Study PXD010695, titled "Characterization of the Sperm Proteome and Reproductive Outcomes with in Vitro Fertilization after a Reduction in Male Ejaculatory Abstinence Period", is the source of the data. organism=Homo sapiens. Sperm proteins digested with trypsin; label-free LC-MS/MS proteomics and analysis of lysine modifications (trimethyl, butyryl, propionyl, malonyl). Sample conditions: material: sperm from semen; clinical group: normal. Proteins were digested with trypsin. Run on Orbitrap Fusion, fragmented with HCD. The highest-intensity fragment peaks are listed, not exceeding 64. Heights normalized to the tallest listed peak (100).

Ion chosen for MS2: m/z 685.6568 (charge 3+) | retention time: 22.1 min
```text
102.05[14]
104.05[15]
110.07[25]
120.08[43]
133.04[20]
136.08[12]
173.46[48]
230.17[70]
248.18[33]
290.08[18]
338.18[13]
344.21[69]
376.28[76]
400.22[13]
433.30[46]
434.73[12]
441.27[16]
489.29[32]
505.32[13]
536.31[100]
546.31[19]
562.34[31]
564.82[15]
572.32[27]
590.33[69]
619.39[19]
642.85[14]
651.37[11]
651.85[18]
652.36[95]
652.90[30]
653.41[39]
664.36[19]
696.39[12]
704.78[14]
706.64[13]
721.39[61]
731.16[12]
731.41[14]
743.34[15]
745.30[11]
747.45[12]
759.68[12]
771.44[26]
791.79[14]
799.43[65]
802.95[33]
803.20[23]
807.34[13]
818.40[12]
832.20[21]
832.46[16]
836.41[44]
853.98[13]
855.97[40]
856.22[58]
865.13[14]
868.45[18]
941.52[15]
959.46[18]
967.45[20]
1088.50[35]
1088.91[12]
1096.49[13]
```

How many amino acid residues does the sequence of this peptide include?
Number of residues: 13.

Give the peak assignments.
376.28: y1 +K[TMT6plex] | 536.31: y2 +C[Carbamidomethyl] | 664.36: y3 +Q | 721.39: y4 +G | 836.41: y5 +D | 967.45: y6 +M | 1096.49: y7 +E | 344.21: b1 +[TMT6plex]-N | 441.27: b2 +P | 652.36: b4 +PN | 799.43: b5 +F | 959.46: b6 +C[Carbamidomethyl] | 1088.50: b7 +E | 818.40: y5-18 | 771.44: a5 | 745.30: int PPNFC[Carbamidomethyl]E | 102.05: immonium E | 104.05: immonium M | 120.08: immonium F | 133.04: immonium C(cam) | 230.17: cleaved tag

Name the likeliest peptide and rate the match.
[TMT6plex]-NPPNFC[Carbamidomethyl]EMDGQC[Carbamidomethyl]K[TMT6plex]
Match confidence: 0.99

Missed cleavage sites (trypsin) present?
No site was missed.

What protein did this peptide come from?
Antileukoproteinase (SLPI, P03973), residues 100 to 112.

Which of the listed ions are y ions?
y1, y2, y3, y4, y5, y6 and y7.

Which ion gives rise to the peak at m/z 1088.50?
At m/z 1088.50: b7, corresponding to the first 7 residues (NPPNFCE), charge 1+.